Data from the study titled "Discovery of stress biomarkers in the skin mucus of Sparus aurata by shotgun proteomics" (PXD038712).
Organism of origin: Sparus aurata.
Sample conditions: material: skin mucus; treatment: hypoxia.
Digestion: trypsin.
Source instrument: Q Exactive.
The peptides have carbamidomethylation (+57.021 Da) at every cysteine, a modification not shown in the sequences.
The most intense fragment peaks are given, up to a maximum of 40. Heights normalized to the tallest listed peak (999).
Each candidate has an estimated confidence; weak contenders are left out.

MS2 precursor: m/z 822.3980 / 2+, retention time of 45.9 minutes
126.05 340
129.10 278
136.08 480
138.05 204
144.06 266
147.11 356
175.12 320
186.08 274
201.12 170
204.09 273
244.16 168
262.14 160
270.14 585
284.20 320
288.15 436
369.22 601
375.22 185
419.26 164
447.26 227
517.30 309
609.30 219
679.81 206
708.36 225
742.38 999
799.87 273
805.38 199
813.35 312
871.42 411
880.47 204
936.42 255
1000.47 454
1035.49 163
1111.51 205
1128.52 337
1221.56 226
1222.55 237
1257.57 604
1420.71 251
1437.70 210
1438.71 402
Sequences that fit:
* TALHDAVMAGCPSSVK 90%
Chemical formula: C68H114N20O23S2
Calculated mass: 1642.7807 Da
Mass error: +0.4 ppm
Explained intensity: 19%
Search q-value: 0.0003
Source protein: Uveal autoantigen with coiled-coil domains and ankyrin repeats (UACA, A0A671TN14)
Position in protein: 151-166
Taxon: Sparus aurata
Observed mass: 1642.781 Da
Peak annotations: [(147.11, "y1 +K"), (517.30, "y5"), (805.38, "y8 +AGC"), (936.42, "y9 +M"), (1035.49, "y10 +V"), (1221.56, "y12 +DA"), (679.81, "y13 2+ +H"), (609.30, "b6"), (708.36, "b7 +V"), (129.10, "y1-H2O")]
Likely interfering peptide: SSLVEQEEPAAAAGER, charge 2, m/z 822.40; its peaks: y1 175.12, b3 288.15, y8 742.38, y9 871.42, y10 1000.47, y11 1128.52, y12 1257.57